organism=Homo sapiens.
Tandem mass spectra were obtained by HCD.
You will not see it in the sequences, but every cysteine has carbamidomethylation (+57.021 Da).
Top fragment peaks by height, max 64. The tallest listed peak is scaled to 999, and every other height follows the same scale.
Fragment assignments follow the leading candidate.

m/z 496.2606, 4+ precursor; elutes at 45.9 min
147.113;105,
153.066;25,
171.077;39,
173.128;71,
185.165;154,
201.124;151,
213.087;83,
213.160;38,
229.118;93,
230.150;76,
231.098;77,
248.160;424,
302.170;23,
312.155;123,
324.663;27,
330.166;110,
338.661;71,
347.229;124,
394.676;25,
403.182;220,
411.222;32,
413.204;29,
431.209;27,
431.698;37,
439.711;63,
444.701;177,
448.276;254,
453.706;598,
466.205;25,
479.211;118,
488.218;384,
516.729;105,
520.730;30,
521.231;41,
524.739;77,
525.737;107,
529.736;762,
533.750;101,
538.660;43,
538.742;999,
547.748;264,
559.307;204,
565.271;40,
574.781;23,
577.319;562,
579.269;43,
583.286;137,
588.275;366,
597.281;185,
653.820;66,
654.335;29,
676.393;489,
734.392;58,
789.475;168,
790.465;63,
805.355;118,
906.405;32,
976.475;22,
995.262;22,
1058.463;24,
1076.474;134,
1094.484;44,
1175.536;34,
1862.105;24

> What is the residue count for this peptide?
Peptide length = 19 residues.

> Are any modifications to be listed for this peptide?
No, none to report.

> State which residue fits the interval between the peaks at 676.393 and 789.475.
Subtraction gives 113.082, which matches the residue mass of leucine or isoleucine (L/I) (113.084).

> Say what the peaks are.
147.113 = y1 +K | 248.160 = y2 +T | 347.229 = y3 +V | 448.276 = y4 +T | 577.319 = y5 +E | 676.393 = y6 +V | 789.475 = y7 +L | 338.661 = b7++ | 805.355 = b8 +E | 403.182 = b8++ | 906.405 = b9 +T | 453.706 = b9++ | 1094.484 = b11 +ST | 547.748 = b11++ | 597.281 = b12++ +V | 653.820 = b13++ +L | 230.150 = y2-H2O | 559.307 = y5-H2O | 444.701 = b9-H2O++ | 488.218 = b10-H2O++ | 1076.474 = b11-H2O | 538.742 = b11-H2O++ | 1175.536 = b12-H2O | 588.275 = b12-H2O++ | 173.128 = internal SL-CO | 185.165 = internal VL-CO | 201.124 = internal SL | 213.087 = internal ET-H2O | 213.160 = internal VL | 229.118 = internal VE | 231.098 = internal ET | 302.170 = internal TVT | 312.155 = internal VET-H2O | 330.166 = internal VET

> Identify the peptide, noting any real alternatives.
SGGHSLHETSTVLVETVTK (high)

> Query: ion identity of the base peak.
The annotation at m/z 538.742 is b11-H2O++, which stands for the first 11 residues (SGGHSLHETST), charge 2+ after loss of water.

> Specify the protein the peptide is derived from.
Filamin-C (FLNC, Q14315), residues 2598 to 2616.